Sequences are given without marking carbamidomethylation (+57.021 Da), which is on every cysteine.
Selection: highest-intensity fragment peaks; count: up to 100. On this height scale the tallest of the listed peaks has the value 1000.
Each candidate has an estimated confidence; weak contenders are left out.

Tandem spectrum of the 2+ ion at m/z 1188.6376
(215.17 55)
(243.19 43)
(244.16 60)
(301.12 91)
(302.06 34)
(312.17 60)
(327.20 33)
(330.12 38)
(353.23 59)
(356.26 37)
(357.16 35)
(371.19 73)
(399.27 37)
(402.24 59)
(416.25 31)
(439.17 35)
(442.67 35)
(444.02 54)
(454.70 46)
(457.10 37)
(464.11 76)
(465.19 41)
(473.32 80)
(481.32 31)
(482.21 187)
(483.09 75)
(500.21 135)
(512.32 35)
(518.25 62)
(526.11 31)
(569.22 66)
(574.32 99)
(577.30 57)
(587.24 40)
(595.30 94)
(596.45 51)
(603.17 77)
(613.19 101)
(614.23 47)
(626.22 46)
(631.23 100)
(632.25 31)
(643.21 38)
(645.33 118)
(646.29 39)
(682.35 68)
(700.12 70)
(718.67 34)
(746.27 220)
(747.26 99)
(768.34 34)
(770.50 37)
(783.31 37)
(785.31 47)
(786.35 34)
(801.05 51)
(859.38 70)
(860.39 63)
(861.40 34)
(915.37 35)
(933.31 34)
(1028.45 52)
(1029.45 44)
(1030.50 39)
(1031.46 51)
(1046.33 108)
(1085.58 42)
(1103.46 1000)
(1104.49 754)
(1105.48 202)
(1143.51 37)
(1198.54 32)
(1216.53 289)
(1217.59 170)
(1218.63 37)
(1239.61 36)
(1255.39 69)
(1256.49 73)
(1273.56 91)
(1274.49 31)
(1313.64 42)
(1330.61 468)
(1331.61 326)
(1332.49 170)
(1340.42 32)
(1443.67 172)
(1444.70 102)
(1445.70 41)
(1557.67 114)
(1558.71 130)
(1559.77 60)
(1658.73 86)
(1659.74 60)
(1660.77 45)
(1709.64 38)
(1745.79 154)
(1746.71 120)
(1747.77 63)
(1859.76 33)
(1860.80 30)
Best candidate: ELSSTLSTNINLPFITATATGPK
Confidence: firm, 99%
PTMs: none; Formula: C105H174N26O36; Bond coverage: 17 of 22; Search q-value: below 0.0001; Protein's organism: Filifactor alocis; Order not shown by the fragments: E1-S3, S4-T5, P13-F14, P22-K23
Labelled peaks:
ion	m/z
y11	1103.46
y11 13C	1104.49
y13	1330.61
y13 13C	1331.61
y12	1216.53
y8	746.27
y14	1443.67
y12 13C	1217.59
y17	1745.79
b5-H2O	500.21
y15 13C	1558.71
y17 13C	1746.71
y7	645.33
y15	1557.67
b10	1046.33
y14 13C	1444.70
b6-H2O	613.19
b6	631.23
y8 13C	747.26
y6	574.32
b12	1273.56
y3	301.12
y16	1658.73
y5	473.32
a6	603.17
b12-NH3	1256.49
y9	859.38
b7-H2O	700.12
b5	518.25
y2	244.16
y16 13C	1659.74
b3-H2O	312.17
y4	402.24
b10-H2O	1028.45
b6-H2O 13C	614.23
y13-NH3	1313.64
y7 13C	646.29
b3	330.12
b11-NH3	1143.51
b9-H2O	915.37
b9	933.31
y12-H2O	1198.54
b6 13C	632.25
b12 13C	1274.49

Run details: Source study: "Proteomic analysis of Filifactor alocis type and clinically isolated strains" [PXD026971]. The biological material was derived from Filifactor alocis. Plate-grown cells (FAA, anaerobic, 3 days) suspended in PBS, digested with PreOmics iST kit; nano-LC C18 (EASY-Spray) 110 min gradient, Orbitrap Fusion DDA, HCD ion trap MS/MS; pooled reference sample for Progenesis label-free quantification. Recorded for this sample: material: cells; medium: fastidious anaerobe agar; time: 3 days; extract: tryptic digest (PreOmics iST). Proteolysis was carried out with trypsin. Spectra from Orbitrap Fusion, fragmentation method HCD. Fragment masses are of low resolution, good to about 0.5 m/z.